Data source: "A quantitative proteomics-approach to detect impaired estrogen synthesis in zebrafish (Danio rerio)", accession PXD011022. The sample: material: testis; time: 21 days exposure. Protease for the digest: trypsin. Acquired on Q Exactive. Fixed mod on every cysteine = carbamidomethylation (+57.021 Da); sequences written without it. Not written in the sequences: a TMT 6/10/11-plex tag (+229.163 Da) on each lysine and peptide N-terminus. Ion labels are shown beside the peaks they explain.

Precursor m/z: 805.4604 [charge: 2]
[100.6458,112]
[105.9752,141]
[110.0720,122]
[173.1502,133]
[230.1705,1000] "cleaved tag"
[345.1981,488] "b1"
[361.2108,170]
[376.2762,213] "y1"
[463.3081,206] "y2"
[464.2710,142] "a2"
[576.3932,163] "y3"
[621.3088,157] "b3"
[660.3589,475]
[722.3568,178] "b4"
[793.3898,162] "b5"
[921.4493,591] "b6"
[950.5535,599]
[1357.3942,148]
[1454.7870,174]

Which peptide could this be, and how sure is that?
1. DFETAQLLSK (very strong)

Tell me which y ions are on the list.
y1, y2 and y3.

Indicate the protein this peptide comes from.
Myosin heavy chain 4 (myhc4, A2BGX6), residues 1086 to 1095; it is shared, with other genes numbering 1.

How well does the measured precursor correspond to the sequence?
The error is -4.1 ppm relative to the theoretical m/z of 805.4637.

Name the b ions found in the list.
b1, b3, b4, b5 and b6.